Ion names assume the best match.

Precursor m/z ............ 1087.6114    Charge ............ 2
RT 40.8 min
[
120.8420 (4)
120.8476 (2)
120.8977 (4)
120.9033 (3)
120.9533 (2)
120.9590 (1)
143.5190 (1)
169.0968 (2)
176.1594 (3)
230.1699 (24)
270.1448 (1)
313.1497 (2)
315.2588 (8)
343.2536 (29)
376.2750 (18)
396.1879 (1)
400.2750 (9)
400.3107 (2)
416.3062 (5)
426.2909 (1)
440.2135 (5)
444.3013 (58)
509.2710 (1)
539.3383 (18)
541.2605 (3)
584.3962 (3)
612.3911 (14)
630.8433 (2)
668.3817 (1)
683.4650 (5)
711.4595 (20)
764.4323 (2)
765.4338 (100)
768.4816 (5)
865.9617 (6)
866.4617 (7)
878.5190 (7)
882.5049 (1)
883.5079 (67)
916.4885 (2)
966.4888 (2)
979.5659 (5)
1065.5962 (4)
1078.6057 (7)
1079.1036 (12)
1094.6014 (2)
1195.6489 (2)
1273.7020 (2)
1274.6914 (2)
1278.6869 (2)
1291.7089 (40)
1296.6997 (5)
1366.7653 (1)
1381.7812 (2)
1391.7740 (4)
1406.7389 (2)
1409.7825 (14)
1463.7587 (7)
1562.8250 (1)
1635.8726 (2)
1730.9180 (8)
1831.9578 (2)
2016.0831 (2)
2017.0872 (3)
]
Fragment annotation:
169.0968: PA internal
230.1699: whole tag
270.1448: TPA internal
313.1497: PNT internal
315.2588: a1
343.2536: b1
376.2750: y1
416.3062: a2
426.2909: b2-18
440.2135: PAVGD internal
444.3013: b2
539.3383: y2
584.3962: a4
612.3911: b4
668.3817: y3
683.4650: a5
711.4595: b5
765.4338: y4
768.4816: b6
865.9617: y14^2
866.4617: y14^2 iso1
878.5190: y5
883.5079: b7
916.4885: y15^2
979.5659: y6
1078.6057: p-18^2
1079.1036: p-17^2
1094.6014: b9
1195.6489: b10
1273.7020: y9-18
1274.6914: y9-17
1278.6869: b11-18
1291.7089: y9
1296.6997: b11
1381.7812: a12
1391.7740: b12-18
1406.7389: y10
1409.7825: b12
1463.7587: y11
1562.8250: y12
1635.8726: b14
1730.9180: y14
1831.9578: y15
Peptide call: (tmt)-LTPAVGDPNTTIPEYK(tmt) (99%)
Intensity explained: 90%
Backbone bonds with an ion: 13 of 15
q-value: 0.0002
Taxon: Oceanidesulfovibrio marinus
Measured neutral mass: 2173.208 Da

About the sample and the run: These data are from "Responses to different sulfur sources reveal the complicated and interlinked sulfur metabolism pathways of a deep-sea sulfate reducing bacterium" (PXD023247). Species of origin: Oceanidesulfovibrio marinus. Experimental condition: run type: fraction series; strain: CS1; material: cells. Peptides were generated by digestion with trypsin. How were the spectra acquired? On Q Exactive Plus, using HCD.